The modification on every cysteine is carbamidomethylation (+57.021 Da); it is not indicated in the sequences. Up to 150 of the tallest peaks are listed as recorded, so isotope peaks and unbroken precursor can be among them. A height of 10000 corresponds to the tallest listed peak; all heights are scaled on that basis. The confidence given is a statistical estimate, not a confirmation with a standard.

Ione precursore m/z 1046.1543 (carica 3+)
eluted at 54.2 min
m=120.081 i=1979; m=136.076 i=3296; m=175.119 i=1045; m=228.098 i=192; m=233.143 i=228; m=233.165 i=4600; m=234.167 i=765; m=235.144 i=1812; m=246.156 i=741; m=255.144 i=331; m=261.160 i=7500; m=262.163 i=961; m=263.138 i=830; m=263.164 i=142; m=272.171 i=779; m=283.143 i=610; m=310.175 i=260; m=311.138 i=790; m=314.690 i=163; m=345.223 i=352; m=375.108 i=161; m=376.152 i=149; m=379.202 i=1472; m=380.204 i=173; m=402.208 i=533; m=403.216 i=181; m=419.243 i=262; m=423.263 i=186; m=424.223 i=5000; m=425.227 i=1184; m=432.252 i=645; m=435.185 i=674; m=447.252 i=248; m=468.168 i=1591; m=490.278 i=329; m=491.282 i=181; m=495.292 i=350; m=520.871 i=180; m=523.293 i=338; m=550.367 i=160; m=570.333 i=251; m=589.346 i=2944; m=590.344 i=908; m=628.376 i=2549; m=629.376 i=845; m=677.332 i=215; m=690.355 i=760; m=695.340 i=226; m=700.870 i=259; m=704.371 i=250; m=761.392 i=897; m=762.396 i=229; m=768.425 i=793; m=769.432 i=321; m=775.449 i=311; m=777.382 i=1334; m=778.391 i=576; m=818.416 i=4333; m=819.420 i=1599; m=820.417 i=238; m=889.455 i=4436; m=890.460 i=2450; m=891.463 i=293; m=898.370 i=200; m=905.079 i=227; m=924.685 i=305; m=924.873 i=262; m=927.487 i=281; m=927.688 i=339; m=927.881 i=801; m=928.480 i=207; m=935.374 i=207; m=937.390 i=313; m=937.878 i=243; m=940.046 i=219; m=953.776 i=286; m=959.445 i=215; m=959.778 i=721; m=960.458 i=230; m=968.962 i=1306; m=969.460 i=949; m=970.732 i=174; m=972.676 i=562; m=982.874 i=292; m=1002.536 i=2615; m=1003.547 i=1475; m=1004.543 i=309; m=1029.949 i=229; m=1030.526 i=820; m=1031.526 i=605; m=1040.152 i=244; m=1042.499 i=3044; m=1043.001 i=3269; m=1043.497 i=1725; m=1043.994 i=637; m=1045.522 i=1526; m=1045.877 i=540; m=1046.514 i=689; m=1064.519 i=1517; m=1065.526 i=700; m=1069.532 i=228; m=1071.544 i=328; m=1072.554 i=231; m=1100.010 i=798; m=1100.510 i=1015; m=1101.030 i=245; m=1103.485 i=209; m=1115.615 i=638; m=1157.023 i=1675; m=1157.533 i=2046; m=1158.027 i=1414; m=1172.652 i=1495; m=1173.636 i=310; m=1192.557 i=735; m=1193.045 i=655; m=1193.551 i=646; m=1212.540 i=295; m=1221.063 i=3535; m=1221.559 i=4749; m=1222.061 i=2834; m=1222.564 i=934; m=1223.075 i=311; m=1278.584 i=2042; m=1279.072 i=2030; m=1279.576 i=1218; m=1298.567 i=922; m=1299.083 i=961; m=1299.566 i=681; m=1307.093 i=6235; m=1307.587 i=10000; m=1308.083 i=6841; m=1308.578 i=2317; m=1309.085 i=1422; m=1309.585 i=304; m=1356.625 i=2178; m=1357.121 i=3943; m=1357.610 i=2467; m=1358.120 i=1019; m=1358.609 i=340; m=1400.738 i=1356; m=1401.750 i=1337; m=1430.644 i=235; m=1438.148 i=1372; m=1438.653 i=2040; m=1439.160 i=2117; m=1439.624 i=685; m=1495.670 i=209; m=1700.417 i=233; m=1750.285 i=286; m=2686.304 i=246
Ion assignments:
* 968.96 = y18²⁺
* 1042.50 = y19²⁺
* 1100.01 = y20²⁺
* 1157.02 = y21²⁺
* 1192.56 = y22²⁺
* 1221.06 = y23²⁺
* 1278.58 = y24²⁺
* 1307.09 = y25²⁺
* 1356.63 = y26²⁺
* 1438.15 = y27²⁺
* 261.16 = b2
* 424.22 = b3
* 523.29 = b4
* 695.34 = b6
* 960.46 = y18-NH3²⁺
* 1212.54 = y23-NH3²⁺
* 1298.57 = y25-NH3²⁺
* 677.33 = b6-H2O
* 233.17 = a2
* 495.29 = a4
* 1040.15 = precursor-NH3³⁺
* 235.14 = internal YV-CO
* 263.14 = internal YV
* 283.14 = internal FY-CO
* 311.14 = internal FY
* 435.19 = internal YVGD
* 120.08 = imm(F)
* 136.08 = imm(Y)
* 234.17 = a2 M+1
* 262.16 = b2 M+1
* 263.16 = b2 M+2
* 425.23 = b3 M+1
* 969.46 = y18²⁺ M+1
* 1043.00 = y19²⁺ M+1
* 1043.50 = y19²⁺ M+2
* 1043.99 = y19²⁺ M+3
* 1100.51 = y20²⁺ M+1
* 1157.53 = y21²⁺ M+1
* 1158.03 = y21²⁺ M+2
* 1221.56 = y23²⁺ M+1
* 1222.06 = y23²⁺ M+2
* 1222.56 = y23²⁺ M+3
* 1307.59 = y25²⁺ M+1
* 1308.08 = y25²⁺ M+2
* 1308.58 = y25²⁺ M+3
* 1357.12 = y26²⁺ M+1
* 1438.65 = y27²⁺ M+1
* 1439.16 = y27²⁺ M+2
Peptide candidates:
#1 LFYVGDGANDFCPMGLLAGGDVAFPRRGY selected as M+1, fairly high, 90%
Elemental formula: C142H207N37O40S2
Monoisotopic mass: 3134.4742 Da
Share of listed intensity explained: 58%
Taxon: Homo sapiens
Residues the ladder does not order: L1-F2, C12-Y29

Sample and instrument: Species of origin: Homo sapiens. Fragmentation technique: HCD.